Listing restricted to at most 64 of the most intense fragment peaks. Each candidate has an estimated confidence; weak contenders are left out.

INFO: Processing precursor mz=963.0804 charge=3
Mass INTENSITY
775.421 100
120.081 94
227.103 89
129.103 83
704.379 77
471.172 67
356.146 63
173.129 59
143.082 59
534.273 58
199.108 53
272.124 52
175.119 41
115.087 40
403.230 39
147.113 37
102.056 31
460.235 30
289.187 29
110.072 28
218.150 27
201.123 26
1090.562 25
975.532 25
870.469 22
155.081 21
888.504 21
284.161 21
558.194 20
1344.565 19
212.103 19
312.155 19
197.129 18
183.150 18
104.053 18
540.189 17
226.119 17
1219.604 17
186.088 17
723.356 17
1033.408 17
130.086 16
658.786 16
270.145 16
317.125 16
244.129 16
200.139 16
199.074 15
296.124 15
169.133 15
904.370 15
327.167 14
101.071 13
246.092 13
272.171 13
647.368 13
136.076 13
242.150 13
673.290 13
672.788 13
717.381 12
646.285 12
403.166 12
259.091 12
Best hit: AAEMKDEEEIS(ph)EPEEDSIAGIMNAAK - 0.99
Mods: phosphorylation on S11
Elemental formula: C115H188N29O51PS2
Monoisotopic mass: 2886.2188 Da
Precursor error: +0.2 ppm
Backbone bonds with an ion: 18 of 25
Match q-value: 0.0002
Organism: Neurospora crassa
Precursor neutral mass: 2886.219 Da
Order not shown by the fragments: K5-D6, I10-E12, P13-E14, G20-I21
Peak labels:
| m/z | ion |
|---|---|
| 102.056 | immonium E |
| 104.053 | immonium M |
| 115.087 | a2 |
| 129.103 | y1-18 |
| 130.086 | y1-17 |
| 143.082 | b2 |
| 147.113 | y1 |
| 186.088 | int(NA) |
| 199.108 | int(EP-28) |
| 200.139 | y2-18 |
| 201.123 | y2-17 |
| 218.150 | y2 |
| 227.103 | int(EP) |
| 242.150 | int(IAG) |
| 244.129 | a3 |
| 246.092 | int(MN) |
| 259.091 | int(EE) |
| 272.124 | b3 |
| 289.187 | y3 |
| 356.146 | int(EPE) |
| 403.166 | b4 |
| 403.230 | y4 |
| 471.172 | int(PEED) |
| 534.273 | y5 |
| 646.285 | b6 |
| 672.788 | b12-98^2 |
| 673.290 | b12-98^2 M+1 |
| 704.379 | y7 |
| 723.356 | y14^2 |
| 775.421 | y8 |
| 888.504 | y9 |
| 904.370 | b8 |
| 975.532 | y10 |
| 1033.408 | b9 |
| 1090.562 | y11 |
| 1219.604 | y12 |
| 1344.565 | b12-98 |

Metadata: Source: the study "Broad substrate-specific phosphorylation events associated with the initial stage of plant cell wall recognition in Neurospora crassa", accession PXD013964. The specimen is from Neurospora crassa. Sample details: strain: FGSC 2489; genotype: wild type; medium: Vogel's salts, pre-grown on 2% sucrose; treatment: D-galacturonic acid + L-rhamnose; dose: 1 mM each; time: 2 minute; extract: IMAC phosphopeptide enrichment. Enzyme: trypsin. Note that the instrument was Q Exactive.